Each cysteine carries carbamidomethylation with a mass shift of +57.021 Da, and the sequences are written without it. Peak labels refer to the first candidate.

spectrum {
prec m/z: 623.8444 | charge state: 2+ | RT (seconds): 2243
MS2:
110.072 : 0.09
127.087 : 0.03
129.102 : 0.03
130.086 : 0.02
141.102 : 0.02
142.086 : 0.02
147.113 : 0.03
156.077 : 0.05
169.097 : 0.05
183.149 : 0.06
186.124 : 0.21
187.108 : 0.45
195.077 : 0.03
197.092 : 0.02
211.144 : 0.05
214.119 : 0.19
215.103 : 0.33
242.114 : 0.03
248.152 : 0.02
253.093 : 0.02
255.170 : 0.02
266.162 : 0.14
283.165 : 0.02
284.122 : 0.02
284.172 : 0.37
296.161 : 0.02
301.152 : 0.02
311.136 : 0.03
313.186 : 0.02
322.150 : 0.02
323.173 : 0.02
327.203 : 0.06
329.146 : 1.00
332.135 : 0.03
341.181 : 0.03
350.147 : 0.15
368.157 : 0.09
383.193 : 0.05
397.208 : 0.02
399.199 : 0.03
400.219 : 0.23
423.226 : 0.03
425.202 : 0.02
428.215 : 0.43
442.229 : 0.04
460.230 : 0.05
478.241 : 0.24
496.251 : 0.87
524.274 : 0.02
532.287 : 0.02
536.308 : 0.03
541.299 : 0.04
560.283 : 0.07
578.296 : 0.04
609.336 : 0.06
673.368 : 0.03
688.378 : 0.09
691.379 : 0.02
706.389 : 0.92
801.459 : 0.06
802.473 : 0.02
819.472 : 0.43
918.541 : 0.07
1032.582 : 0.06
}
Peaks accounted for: 147.113 is y1 | 284.172 is y2 | 399.199 is y3 | 496.251 is y4 | 609.336 is y5 | 706.389 is y6 | 819.472 is y7 | 918.541 is y8 | 1032.582 is y9 | 215.103 is b2 | 329.146 is b3 | 428.215 is b4 | 541.299 is b5 | 129.102 is y1-H2O | 130.086 is y1-NH3 | 266.162 is y2-H2O | 478.241 is y4-H2O | 688.378 is y6-H2O | 801.459 is y7-H2O | 197.092 is b2-H2O | 311.136 is b3-H2O | 524.274 is b5-NH3 | 187.108 is a2 | 301.152 is a3 | 400.219 is a4 | 183.149 is int(LP-CO) | 186.124 is int(VN-CO) | 211.144 is int(LP) | 214.119 is int(VN) | 253.093 is int(DH) | 313.186 is int(VNV) | 327.203 is int(NVL) | 350.147 is int(PDH) | 423.226 is int(PIPD) | 560.283 is int(PIPDH) | 110.072 is immonium H
Proposed peptide: DVNVLPIPDHK
Confidence: 99%
Modifications: none; Precursor mass error: +2.0 ppm; Cleavages seen: 9 of 10; Measured neutral mass: 1245.674 Da; Order not fixed by the main ion series: D1-V2

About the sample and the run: Sample organism: Homo sapiens. These are HCD spectra.